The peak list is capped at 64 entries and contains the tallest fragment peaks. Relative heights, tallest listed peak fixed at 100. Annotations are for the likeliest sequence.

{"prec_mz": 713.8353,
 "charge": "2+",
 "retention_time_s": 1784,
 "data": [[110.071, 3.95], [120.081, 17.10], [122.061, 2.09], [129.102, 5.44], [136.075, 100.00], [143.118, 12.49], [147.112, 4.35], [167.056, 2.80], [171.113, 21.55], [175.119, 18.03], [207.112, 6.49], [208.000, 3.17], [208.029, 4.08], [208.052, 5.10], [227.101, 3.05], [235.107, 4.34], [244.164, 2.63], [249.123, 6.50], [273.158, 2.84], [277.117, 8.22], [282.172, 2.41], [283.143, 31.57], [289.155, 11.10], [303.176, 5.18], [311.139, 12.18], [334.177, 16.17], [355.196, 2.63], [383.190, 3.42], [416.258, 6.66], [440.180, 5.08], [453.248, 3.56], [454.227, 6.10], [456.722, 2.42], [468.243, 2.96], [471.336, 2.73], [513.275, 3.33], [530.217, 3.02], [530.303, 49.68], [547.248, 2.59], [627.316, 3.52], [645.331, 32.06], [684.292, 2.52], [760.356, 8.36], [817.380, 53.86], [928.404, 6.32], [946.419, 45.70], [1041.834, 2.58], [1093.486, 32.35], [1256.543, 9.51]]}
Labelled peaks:
* 175.119 = y1
* 303.176 = y2
* 416.258 = y3
* 530.303 = y4
* 645.331 = y5
* 760.356 = y6
* 817.380 = y7
* 946.419 = y8
* 1093.486 = y9
* 547.248 = y9²⁺
* 1256.543 = y10
* 171.113 = b2
* 334.177 = b3
* 513.275 = y4-NH3
* 928.404 = y8-H2O
* 143.118 = a2
* 207.112 = AY-CO internal
* 235.107 = AY internal
* 249.123 = FE-CO internal
* 277.117 = FE internal
* 283.143 = YF-CO internal
* 311.139 = YF internal
* 440.180 = YFE internal
* 120.081 = immonium F
* 136.075 = immonium Y
Rank 1: VAYFEGDN[+0.9840]NLQR - very strong
Molecular formula: C62H91N17O22
Calculated mass: 1425.6525 Da
Mass error: +2.5 ppm
Matched intensity: 85%
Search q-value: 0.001
Stretches of unproven order: V1-A2

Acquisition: The peptides result from digestion with trypsin. These are HCD spectra acquired on Q Exactive.